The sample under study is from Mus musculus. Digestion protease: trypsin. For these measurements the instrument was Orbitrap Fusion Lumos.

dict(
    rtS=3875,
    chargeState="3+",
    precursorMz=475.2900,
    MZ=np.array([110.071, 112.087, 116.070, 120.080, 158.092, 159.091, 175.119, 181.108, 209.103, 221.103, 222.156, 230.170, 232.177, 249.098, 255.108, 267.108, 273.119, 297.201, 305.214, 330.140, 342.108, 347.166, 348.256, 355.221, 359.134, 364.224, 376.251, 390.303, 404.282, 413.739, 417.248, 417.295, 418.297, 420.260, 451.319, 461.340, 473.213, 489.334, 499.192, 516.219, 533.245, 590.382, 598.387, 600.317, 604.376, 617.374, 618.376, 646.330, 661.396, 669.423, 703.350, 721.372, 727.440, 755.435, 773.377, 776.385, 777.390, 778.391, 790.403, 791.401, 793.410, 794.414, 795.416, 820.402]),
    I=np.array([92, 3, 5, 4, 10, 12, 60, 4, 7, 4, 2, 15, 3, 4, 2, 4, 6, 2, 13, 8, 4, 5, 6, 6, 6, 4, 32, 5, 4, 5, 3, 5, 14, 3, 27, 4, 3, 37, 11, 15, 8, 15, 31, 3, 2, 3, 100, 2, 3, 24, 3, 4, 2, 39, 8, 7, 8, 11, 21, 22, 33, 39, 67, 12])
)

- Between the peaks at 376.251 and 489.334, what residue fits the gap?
  With a residue mass of 113.084, leucine or isoleucine (L/I) matches the gap of 113.083.

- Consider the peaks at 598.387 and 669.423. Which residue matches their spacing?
  The gap is 71.036, which matches alanine (A), residue mass 71.037.

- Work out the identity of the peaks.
  451.319 [y1], 598.387 [y2], 669.423 [y3], 376.251 [b1], 489.334 [b2], 618.376 [b3], 755.435 [b4], 413.739 [b5^2], 348.256 [a1], 461.340 [a2], 590.382 [a3], 727.440 [a4], 181.108 [int(HA-CO)], 209.103 [int(HA)], 249.098 [int(EH-H2O)], 267.108 [int(EH)], 110.071 [immonium H], 120.080 [immonium F], 305.214 [whole tag]

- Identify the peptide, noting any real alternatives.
  (+304.21)-ALEHAFK(+304.21) (confidence 0.99)